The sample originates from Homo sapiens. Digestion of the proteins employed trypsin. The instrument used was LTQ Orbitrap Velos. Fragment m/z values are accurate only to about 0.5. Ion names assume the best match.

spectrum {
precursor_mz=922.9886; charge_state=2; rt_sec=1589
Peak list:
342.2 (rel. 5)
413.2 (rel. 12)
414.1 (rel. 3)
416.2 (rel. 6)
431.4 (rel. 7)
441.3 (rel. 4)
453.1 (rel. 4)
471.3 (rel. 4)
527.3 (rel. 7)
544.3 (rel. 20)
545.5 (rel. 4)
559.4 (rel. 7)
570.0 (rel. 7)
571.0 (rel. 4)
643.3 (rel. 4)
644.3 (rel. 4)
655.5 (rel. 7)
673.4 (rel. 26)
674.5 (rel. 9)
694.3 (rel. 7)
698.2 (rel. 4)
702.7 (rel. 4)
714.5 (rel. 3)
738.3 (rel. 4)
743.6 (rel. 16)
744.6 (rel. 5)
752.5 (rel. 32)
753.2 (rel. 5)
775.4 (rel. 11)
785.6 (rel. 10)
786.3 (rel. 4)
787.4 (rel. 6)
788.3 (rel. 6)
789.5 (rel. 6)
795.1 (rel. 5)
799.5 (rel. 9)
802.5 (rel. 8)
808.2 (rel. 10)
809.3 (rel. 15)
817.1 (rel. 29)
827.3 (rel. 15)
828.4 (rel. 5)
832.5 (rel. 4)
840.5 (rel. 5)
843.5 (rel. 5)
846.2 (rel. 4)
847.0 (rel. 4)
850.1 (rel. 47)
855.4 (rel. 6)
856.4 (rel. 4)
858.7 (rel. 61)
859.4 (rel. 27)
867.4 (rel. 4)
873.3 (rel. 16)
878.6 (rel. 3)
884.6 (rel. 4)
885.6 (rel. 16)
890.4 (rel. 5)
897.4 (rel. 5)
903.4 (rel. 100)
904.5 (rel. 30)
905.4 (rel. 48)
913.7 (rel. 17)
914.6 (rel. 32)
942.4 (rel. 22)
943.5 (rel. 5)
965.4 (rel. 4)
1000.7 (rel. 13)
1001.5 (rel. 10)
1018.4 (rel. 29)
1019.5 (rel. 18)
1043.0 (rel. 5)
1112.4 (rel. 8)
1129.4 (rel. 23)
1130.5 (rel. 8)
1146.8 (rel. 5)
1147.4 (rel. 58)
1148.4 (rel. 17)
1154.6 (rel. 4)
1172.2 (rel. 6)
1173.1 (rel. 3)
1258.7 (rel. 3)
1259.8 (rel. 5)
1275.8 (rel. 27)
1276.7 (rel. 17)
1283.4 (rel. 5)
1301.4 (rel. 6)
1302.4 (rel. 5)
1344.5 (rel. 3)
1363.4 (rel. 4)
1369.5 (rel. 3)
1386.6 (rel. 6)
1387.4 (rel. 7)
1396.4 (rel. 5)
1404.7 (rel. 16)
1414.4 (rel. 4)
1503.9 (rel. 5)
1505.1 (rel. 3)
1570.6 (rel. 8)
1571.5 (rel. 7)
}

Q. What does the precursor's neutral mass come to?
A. 1843.963 Da, calculated as (m/z − 1.00728) × 2.

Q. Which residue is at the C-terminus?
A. Lysine, i.e. K.

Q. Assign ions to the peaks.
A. 903.4 y7; 1147.4 y9; 850.1 b14 2+; 752.5 y12 2+; 904.5 y7 13C; 1018.4 y8; 817.1 y13 2+; 1275.8 y10; 673.4 y5; 1129.4 y9-H2O; 942.4 b8; 544.3 y4; 1019.5 y8 13C; 1276.7 y10 13C; 913.7 precursor-H2O 2+; 1148.4 y9 13C; 1404.7 y11; 873.3 y14 2+; 827.3 b7; 413.2 a4 or y3-H2O; 674.5 y5 13C; 802.5 y6; 431.4 y3; 527.3 y4-NH3; 828.4 b7 13C; 342.2 b3; 943.5 b8 13C; 441.3 b4; 1154.6 b10-H2O; 545.5 y4 13C; 1258.7 y10-NH3

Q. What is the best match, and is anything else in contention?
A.
  VLEVEKEDTEELRQK - 0.99

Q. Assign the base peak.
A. Ion: y7. m/z: 903.4. Corresponds to the last 7 residues (TEELRQK), charge 1+.

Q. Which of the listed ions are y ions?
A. y3, y4, y5, y6, y7, y8, y9, y10, y11, y12, y13 and y14.